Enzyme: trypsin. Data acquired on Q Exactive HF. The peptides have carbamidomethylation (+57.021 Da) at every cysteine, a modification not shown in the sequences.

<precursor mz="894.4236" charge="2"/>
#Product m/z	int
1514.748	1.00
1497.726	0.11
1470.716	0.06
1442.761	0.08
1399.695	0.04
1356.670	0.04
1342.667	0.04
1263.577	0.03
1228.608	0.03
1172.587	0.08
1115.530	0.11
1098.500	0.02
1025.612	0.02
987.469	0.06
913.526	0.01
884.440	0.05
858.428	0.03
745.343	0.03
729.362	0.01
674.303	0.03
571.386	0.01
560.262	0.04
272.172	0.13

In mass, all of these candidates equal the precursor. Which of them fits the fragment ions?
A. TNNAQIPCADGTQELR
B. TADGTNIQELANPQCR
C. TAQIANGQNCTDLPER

Final answer: B, TADGTNIQELANPQCR.

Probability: 99%
Fragment matches: 560.262 -> y4, 674.303 -> y5, 745.343 -> y6, 858.428 -> y7, 987.469 -> y8, 1098.500 -> y9-NH3, 1115.530 -> y9, 1228.608 -> y10, 1342.667 -> y11